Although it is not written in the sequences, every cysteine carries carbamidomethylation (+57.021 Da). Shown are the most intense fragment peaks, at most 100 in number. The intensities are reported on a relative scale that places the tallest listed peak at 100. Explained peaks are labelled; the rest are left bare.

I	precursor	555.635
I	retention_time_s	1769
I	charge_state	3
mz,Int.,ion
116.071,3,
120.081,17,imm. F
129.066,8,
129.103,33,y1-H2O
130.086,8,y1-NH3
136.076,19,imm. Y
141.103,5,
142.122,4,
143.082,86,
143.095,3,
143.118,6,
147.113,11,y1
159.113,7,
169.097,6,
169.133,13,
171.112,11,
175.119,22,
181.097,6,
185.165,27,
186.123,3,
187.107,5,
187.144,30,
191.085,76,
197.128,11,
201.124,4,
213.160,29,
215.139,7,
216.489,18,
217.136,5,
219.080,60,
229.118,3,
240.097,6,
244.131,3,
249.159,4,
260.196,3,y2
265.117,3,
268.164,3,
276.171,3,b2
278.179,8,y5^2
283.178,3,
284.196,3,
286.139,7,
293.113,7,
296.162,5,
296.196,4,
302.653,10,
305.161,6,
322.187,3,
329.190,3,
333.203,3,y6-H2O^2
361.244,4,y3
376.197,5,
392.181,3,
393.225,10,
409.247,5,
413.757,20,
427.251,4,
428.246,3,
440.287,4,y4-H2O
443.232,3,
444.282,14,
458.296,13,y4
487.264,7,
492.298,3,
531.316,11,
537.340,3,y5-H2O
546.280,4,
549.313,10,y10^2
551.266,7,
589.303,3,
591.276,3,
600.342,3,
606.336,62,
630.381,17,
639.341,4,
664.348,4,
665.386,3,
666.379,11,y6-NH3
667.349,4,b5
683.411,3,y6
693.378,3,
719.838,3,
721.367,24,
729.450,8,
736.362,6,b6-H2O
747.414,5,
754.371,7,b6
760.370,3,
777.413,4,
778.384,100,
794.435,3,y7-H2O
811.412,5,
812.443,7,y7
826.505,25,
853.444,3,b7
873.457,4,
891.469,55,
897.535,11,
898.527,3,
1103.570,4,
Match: FKYEVSVEQPPTIK (90%)
Mods: none | Bond coverage: 11 of 13 | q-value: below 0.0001 | Source protein: Neurofascin/L1/NrCAM C-terminal domain-containing protein (EmuJ_001058700, A0A068YDM3) | Protein's organism: Echinococcus multilocularis | Precursor neutral mass: 1663.883 Da | Residues the ladder does not order: F1-K2, Y3-E4

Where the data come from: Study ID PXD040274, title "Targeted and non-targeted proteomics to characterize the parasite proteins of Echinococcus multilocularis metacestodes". In terms of species, the sample is from Echinococcus multilocularis. Sample details: material: metacestode vesicle tissue; method: nanoLC C18, Q Exactive, data-dependent label-free. Enzymatic digestion was performed using trypsin. Method used for fragmentation: HCD.